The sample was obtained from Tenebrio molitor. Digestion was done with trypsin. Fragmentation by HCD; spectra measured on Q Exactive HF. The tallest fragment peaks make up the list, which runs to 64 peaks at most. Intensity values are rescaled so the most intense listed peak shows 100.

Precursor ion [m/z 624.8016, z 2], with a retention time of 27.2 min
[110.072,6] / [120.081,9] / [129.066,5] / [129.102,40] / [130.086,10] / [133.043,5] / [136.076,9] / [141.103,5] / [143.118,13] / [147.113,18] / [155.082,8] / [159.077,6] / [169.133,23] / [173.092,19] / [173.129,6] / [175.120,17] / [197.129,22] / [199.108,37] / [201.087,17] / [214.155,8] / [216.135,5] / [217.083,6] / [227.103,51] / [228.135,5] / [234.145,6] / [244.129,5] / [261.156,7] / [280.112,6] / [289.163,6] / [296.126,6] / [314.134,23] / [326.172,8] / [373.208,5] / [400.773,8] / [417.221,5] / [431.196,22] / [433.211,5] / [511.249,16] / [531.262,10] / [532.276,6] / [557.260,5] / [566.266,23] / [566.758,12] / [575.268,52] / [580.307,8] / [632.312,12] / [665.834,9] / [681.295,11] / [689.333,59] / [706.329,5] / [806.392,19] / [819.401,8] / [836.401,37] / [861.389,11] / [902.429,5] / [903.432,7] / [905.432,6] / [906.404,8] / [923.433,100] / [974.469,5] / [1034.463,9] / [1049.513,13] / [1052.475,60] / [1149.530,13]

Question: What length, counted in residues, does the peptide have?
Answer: The peptide is 11 residues long.

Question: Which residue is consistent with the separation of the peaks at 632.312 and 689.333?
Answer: For a gap of 57.021, the match is glycine (G), with residue mass 57.021.

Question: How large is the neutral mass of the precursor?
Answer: 1247.589 Da, which is the difference m/z − 1.00728 multiplied by 2.

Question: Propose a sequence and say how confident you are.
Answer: VPESFGTNQNR (99%)

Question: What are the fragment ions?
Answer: 120.081 [Imm-F] | 159.077 [internal GT] | 169.133 [a2] | 175.120 [y1] | 197.129 [b2] | 199.108 [internal PE-CO] | 217.083 [internal ES] | 227.103 [internal PE] | 289.163 [y2] | 296.126 [internal PES-H2O] | 314.134 [internal PES] | 326.172 [b3] | 417.221 [y3] | 531.262 [y4] | 566.266 [y10-H2O^2] | 566.758 [y10-NH3^2] | 575.268 [y10^2] | 632.312 [y5] | 689.333 [y6] | 836.401 [y7] | 906.404 [y8-NH3] | 923.433 [y8] | 1034.463 [y9-H2O] | 1052.475 [y9] | 1149.530 [y10]

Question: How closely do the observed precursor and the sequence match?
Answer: The calculated m/z equals 624.8020; accordingly, the error equals -0.7 ppm.

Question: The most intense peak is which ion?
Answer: Ion y8 is the peak at m/z 923.433: the last 8 residues (SFGTNQNR), charge 1+.

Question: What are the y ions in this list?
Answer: y1, y2, y3, y4, y5, y6, y7, y8, y9 and y10.